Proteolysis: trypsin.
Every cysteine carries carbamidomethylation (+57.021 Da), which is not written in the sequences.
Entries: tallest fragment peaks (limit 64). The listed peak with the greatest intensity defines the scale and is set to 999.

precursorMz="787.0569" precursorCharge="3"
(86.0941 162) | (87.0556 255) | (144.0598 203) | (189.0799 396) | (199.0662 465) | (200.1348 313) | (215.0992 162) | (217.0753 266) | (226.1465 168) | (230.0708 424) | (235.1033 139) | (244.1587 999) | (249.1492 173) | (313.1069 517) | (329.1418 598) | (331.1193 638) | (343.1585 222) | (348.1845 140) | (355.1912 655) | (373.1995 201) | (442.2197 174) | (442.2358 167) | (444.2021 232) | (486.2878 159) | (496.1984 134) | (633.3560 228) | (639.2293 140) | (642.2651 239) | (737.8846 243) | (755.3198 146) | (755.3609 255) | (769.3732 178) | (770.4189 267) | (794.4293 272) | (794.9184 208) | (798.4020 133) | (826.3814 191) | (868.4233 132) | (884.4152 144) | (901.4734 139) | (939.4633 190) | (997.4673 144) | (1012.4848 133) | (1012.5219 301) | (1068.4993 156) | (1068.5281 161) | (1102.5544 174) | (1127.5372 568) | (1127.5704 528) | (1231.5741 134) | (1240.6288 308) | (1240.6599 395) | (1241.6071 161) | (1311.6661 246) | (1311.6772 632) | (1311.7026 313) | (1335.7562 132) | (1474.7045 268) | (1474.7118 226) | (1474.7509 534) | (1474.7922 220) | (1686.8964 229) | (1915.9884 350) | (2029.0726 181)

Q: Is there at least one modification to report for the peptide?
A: The answer is no.

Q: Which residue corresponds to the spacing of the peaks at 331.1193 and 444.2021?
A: For a gap of 113.0828, the match is leucine or isoleucine (L/I), with residue mass 113.0841.

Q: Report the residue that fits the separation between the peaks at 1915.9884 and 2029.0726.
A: The interval measures 113.0842 and matches leucine or isoleucine (L/I), residue mass 113.0841.

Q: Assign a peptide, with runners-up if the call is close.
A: DTNLNDVLYAIDNQHFIEPK 0.99

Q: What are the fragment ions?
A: [(86.0941, "imm. L/I"), (87.0556, "imm. N"), (331.1193, "b3"), (343.1585, "internal LND"), (355.1912, "y3-H2O"), (444.2021, "b4"), (486.2878, "y4"), (633.3560, "y5"), (737.8846, "y12^2+"), (755.3198, "b7-NH3"), (770.4189, "y6"), (901.4734, "y15^2+"), (1012.5219, "y8"), (1127.5372, "y9"), (1240.6288, "y10"), (1311.6661, "y11"), (1474.7509, "y12"), (1686.8964, "y14"), (1915.9884, "y16"), (2029.0726, "y17")]

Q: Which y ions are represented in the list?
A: y4, y5, y6, y8, y9, y10, y11, y12, y14, y15, y16 and y17.

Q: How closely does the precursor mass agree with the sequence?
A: Using the theoretical m/z of 787.0570, one obtains an error of -0.1 ppm.